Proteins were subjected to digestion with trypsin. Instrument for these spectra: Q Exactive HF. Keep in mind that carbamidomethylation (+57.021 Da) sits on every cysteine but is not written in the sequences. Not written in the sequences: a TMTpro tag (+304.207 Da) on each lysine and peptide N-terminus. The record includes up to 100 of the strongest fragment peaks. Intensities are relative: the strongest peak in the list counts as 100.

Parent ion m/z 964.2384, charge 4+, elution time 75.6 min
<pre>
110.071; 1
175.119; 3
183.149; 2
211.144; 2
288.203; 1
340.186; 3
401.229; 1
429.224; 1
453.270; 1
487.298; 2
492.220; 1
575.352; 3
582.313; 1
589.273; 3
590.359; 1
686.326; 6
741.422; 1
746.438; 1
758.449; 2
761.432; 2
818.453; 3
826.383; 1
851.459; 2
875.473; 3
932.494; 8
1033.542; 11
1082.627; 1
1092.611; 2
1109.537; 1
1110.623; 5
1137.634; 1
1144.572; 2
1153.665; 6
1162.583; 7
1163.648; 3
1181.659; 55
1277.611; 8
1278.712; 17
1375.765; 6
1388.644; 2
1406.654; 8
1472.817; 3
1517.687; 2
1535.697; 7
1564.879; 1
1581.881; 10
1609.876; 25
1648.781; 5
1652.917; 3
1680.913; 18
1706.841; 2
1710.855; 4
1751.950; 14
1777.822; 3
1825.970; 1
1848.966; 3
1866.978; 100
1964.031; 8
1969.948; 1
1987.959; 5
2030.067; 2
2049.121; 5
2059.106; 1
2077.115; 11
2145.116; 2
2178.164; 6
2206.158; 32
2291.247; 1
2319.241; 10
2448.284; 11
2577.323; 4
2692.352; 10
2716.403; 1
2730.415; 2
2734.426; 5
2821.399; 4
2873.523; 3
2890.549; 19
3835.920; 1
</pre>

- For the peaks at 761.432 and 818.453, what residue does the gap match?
  The two peaks differ by 57.021; this matches glycine (G), residue mass 57.021.

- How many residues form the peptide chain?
  It contains 34 residues.

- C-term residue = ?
  Residue: arginine (R).

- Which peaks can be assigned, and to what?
  y1	175.119
y2	288.203
y5	575.352
y6	761.432
y7	818.453
y8	875.473
y9	932.494
y10	1033.542
y11	1162.583
y12	1277.611
y13	1406.654
y14	1535.697
y15	1648.781
y16	1777.822
y18	1987.959
y33^2	1710.855
b2	590.359
b4	758.449
b8	1110.623
b9	1181.659
b10	1278.712
b11	1375.765
b12	1472.817
b13	1609.876
b14	1680.913
b15	1751.950
b16	1866.978
b17	1964.031
b18	2077.115
b19	2206.158
b20	2319.241
b21	2448.284
b22	2577.323
b23	2692.352
b24	2821.399
y11-H2O	1144.572
y13-H2O	1388.644
y14-H2O	1517.687
y18-H2O	1969.948
b4-NH3	741.422
b8-H2O	1092.611
b9-H2O	1163.648
b16-H2O	1848.966
b18-H2O	2059.106
a8	1082.627
a9	1153.665
a13	1581.881
a14	1652.917
a18	2049.121
a19	2178.164
a20	2291.247
internal-PL-CO	183.149
internal-PL	211.144
internal-PLE	340.186
internal-PPPH	429.224
internal-PLEL	453.270
internal-PHAAD	492.220
internal-PLELE	582.313
internal-PPHAAD	589.273
imm. H	110.071

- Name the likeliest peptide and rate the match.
  ERPAPPGTAPPPHAADPLELEEDETGGGWSTVLR
Estimated confidence: almost certain

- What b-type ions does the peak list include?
  b2, b4, b8, b9, b10, b11, b12, b13, b14, b15, b16, b17, b18, b19, b20, b21, b22, b23 and b24.

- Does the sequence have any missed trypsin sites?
  No, none.

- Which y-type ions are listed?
  y1, y2, y5, y6, y7, y8, y9, y10, y11, y12, y13, y14, y15, y16, y18 and y33.